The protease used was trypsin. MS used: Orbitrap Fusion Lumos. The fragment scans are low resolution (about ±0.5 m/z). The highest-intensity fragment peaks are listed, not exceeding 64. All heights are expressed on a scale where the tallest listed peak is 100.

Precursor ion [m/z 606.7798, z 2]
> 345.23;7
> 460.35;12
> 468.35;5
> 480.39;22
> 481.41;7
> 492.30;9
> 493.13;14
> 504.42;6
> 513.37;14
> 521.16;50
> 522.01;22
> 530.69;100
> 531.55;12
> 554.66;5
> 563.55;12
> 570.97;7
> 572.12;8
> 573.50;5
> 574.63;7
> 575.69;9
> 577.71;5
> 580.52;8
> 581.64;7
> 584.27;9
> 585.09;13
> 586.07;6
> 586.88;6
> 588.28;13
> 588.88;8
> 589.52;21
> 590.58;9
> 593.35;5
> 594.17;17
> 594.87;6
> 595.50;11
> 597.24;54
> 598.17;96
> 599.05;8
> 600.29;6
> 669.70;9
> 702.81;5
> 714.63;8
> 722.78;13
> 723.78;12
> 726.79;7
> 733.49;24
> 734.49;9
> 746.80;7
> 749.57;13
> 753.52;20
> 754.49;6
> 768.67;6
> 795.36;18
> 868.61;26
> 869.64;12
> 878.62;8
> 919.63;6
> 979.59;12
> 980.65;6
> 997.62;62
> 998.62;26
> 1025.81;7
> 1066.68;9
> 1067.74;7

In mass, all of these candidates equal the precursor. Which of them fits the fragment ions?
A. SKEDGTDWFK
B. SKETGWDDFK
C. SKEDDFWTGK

Candidate A.

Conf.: very high
Assigned peaks: 480.39 (y3), 595.50 (y4), 753.52 (y6), 868.61 (y7), 997.62 (y8), 563.55 (y9²⁺), 345.23 (b3), 460.35 (b4), 733.49 (b7), 919.63 (b8), 1066.68 (b9), 979.59 (y8-H2O), 598.17 (parent-H2O²⁺), 481.41 (y3+i), 734.49 (b7+i), 754.49 (y6+i), 869.64 (y7+i), 980.65 (y8-H2O+i), 998.62 (y8+i), 1067.74 (b9+i)